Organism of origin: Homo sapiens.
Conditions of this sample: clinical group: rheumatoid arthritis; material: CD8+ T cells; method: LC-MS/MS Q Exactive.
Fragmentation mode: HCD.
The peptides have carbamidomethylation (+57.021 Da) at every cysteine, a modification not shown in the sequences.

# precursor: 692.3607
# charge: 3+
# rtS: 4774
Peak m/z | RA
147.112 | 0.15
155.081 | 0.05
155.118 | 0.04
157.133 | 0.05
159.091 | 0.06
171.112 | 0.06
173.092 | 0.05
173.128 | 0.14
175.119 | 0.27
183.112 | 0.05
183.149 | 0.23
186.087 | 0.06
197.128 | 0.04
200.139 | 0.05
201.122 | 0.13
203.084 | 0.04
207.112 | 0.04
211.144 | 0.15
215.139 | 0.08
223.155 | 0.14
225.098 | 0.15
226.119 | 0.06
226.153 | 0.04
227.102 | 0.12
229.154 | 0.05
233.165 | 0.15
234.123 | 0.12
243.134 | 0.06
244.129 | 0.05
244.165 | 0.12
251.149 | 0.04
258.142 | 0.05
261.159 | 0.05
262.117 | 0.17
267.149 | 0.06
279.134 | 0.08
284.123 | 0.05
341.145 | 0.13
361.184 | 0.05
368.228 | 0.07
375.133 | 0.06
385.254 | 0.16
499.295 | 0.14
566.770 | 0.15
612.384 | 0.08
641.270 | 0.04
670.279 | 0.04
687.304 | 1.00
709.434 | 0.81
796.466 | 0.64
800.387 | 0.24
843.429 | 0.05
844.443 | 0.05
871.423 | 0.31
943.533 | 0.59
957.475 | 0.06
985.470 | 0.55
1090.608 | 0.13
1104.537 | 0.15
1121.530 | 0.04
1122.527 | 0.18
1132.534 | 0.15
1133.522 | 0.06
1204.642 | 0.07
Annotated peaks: b6 687.304; y6 709.434; y7 796.466; y8 943.533; b9 985.470; b8 871.423; y1 175.119; b7 800.387; int. PL-CO 183.149; int. NF 262.117; y3 385.254; b10 1132.534; a10 1104.537; int. PL 211.144; b10++ 566.770; y4 499.295; y9 1090.608; int. NF-CO 234.123; y5 612.384; y10 1204.642; y3-NH3 368.228; a9 957.475; int. AN 186.087; a8 843.429; int. AT 173.092; int. AT-H2O 155.081; b6-NH3 670.279
First choice: RATENDIANFFSPLNPIR
Posterior probability: 0.99
Runners-up: none
Theoretical neutral mass: 2074.0596 Da
Precursor mass error: +0.3 ppm
Share of listed intensity explained: 70%
Protein's organism: Homo sapiens
Measured neutral mass: 2074.060 Da
Order not fixed by the main ion series: R1-D6, P16-I17